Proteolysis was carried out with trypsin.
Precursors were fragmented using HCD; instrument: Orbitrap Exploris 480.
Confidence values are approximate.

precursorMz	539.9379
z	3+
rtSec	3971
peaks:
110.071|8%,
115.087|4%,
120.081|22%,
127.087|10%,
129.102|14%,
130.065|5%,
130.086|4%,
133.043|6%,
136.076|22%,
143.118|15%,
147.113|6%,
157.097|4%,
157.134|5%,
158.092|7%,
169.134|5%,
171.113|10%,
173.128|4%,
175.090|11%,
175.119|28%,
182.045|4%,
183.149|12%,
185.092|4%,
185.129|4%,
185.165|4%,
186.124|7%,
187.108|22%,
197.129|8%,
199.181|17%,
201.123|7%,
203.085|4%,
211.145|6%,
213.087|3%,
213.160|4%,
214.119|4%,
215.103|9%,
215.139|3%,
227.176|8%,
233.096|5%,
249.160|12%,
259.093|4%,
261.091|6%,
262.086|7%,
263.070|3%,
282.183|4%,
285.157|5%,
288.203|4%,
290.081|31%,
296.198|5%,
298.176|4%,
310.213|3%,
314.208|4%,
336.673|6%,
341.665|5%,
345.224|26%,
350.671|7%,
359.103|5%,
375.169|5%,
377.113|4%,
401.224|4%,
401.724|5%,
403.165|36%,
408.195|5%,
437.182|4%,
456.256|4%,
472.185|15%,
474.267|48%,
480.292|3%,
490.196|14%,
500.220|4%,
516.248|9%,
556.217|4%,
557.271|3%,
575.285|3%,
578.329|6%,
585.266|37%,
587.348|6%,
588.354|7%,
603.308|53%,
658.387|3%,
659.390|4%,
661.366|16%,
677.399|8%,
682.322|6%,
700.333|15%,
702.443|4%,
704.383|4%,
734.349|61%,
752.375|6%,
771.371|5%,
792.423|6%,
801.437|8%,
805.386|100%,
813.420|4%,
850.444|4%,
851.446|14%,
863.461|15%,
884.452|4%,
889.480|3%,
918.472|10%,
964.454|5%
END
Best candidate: C(cam)EIISPIAMEEGLR
Posterior probability: 99%
PTMs: carbamidomethylation on C1; Formula: C68H116N18O23S2; Precursor error: +1.0 ppm; Explained intensity: 61%; Bonds covered: 11 of 13; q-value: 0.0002; Measured neutral mass: 1616.792 Da; Cleavage: one end was not made by the enzyme; Residues whose order the peaks leave open: C1-E2, S5-P6
Fragment ions: 133.043 -> a1, 143.118 -> GL-CO internal, 157.097 -> SP-CO internal, 157.134 -> IA-CO internal, 158.092 -> y1-NH3, 171.113 -> GL internal, 173.128 -> IS-CO internal, 175.090 -> AM-CO internal, 175.119 -> y1, 183.149 -> PI-CO internal, 185.092 -> SP internal, 185.129 -> IA internal, 199.181 -> II-CO internal, 201.123 -> IS internal, 203.085 -> AM internal, 211.145 -> PI internal, 227.176 -> II internal, 233.096 -> ME-CO internal, 259.093 -> EE internal, 261.091 -> ME internal, 262.086 -> a2, 282.183 -> PIA internal, 288.203 -> y2, 290.081 -> b2, 296.198 -> IIS-H2O internal, 298.176 -> ISP internal, 314.208 -> IIS internal, 345.224 -> y3, 375.169 -> a3, 403.165 -> b3, 456.256 -> y4-H2O, 474.267 -> y4, 516.248 -> b4, 585.266 -> b5-H2O, 603.308 -> y5, 682.322 -> b6-H2O, 700.333 -> b6, 734.349 -> y6, 805.386 -> y7, 813.420 -> b7, 884.452 -> b8, 918.472 -> y8